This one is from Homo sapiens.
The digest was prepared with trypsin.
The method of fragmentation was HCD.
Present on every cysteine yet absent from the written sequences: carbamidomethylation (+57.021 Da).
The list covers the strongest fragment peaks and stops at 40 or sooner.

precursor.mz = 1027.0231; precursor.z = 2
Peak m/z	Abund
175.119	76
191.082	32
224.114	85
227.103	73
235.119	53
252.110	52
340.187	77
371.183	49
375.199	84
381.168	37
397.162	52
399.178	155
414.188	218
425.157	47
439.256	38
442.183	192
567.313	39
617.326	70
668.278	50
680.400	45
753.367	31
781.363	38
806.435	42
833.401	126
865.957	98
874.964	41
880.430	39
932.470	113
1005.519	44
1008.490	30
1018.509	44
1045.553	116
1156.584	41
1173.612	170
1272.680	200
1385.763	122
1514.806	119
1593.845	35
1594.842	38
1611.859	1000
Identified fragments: y1 = 175.119; y3 = 375.199; y5 = 617.326; y7 = 833.401; y8 = 932.470; y9 = 1045.553; y10 = 1173.612; y11 = 1272.680; y12 = 1385.763; y13 = 1514.806; y14 = 1611.859; y14 2+ = 806.435; y15 2+ = 874.964; b1 = 191.082; b3 = 442.183; b5 = 668.278; b6 = 781.363; b7 = 880.430; b8 = 1008.490; y10-NH3 = 1156.584; y14-H2O = 1593.845; y14-NH3 = 1594.842; y15-H2O 2+ = 865.957; b3-NH3 = 425.157; a3 = 414.188; a6 = 753.367; precursor-NH3 2+ = 1018.509; int(NH-CO) = 224.114; int(PE) = 227.103; int(HP) = 235.119; int(NH) = 252.110; int(PEI) = 340.187; int(PEIV) = 439.256; int(PEIVQ) = 567.313; int(PEIVQL) = 680.400
Interpretation: [+43.0058]-FNHPEIVQLVSELEAER - 99%
Modified residues: carbamylation on the N-terminus | Chemical formula: C90H141N25O30 | Calculated mass: 2052.0276 Da | Error: +2.0 ppm | Explained intensity: 92% | Bonds covered: 13 of 16 | From protein: 5'-deoxynucleotidase HDDC2 (HDDC2, Q7Z4H3) | Location: 175-191 | Protein's organism: Homo sapiens | Order not shown by the fragments: S11-E12, L13-E14, A15-E16